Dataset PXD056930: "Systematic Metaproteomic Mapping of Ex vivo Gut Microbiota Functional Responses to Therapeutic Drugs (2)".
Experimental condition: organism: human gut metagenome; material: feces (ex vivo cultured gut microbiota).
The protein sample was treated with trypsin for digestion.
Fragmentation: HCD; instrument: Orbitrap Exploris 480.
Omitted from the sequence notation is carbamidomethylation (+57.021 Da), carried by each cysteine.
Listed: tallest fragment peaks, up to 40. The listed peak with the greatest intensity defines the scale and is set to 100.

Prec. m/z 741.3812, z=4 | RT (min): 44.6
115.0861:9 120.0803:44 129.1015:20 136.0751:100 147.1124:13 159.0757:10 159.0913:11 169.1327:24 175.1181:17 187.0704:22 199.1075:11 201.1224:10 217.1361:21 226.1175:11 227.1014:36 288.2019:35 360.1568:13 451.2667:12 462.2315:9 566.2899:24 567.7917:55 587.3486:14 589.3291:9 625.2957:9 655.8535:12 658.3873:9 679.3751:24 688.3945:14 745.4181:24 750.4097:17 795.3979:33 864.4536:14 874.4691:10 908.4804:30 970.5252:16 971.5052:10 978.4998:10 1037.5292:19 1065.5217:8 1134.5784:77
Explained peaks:
175.1181 → y1 +R
288.2019 → y2 +L
587.3486 → y5 +AID
658.3873 → y6 +A
745.4181 → y7 +S
970.5252 → y9 +PQ
360.1568 → b3 +LMD
655.8535 → b11-H2O++
217.1361 → a2
136.0751 → Imm-Y
159.0913 → Imm-W
Call: LMDLSINKNWIDKEEYPQSAAIDLR (prob. 90%)
Mods: none; Intensity explained: 31%; Measured neutral mass: 2961.496 Da
Likely also present: EGYPEIGLYWEK/2 at m/z 742.36, with y1 147.1124, b2 187.0704, y3 462.2315, y4 625.2957, y6 795.3979, y7 908.4804, y8 1037.5292, y9 1134.5784